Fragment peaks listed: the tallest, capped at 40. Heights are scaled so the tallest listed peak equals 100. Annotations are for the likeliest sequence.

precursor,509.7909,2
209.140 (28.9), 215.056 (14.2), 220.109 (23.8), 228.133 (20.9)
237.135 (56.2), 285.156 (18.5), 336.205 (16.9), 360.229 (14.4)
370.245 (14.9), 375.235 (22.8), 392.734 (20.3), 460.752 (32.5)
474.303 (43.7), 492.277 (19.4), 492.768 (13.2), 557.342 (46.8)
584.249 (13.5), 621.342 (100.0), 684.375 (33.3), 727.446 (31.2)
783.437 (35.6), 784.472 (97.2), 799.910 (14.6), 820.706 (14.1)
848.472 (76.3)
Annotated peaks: {"375.235": "y2+", "474.303": "y3+", "621.342": "y4+", "848.472": "y7+", "228.133": "b3+", "285.156": "b4+", "557.342": "y4-CH4SO+", "727.446": "y6-CH4SO+", "784.472": "y7-CH4SO+"}
Top hit: GLGGIM[Oxidation]VK[Lactyl]R
Posterior probability: 90%
Modified residues: oxidation on M6 and lactylation on K8
Molecular formula: C43H79N13O13S
Mass error: +3.1 ppm
Intensity explained: 56%
Bond coverage: 6 of 8
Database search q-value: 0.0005
From protein: Metastasis-associated protein MTA2 (MTA2, O94776)
Protein positions: 552-560
Species: Homo sapiens
Order not shown by the fragments: G1-L2, K8-R9

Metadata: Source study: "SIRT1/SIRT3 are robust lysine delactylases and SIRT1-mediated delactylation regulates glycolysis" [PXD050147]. The origin of the sample is Homo sapiens. HepG2 cell lysates were digested in solution with trypsin. Peptides were enriched with pan anti-Kla or pan anti-Kac antibody beads in NETN buffer, eluted with 0.1% TFA, and analysed label-free on a Q Exactive HF. Recorded for this sample: strain: HepG2; material: cells; health: hepatoblastoma; genotype: wild type; extract: lysine lactylation peptide enrichment (pan anti-Kla). Proteolysis: trypsin. Run on Q Exactive HF, fragmented with HCD.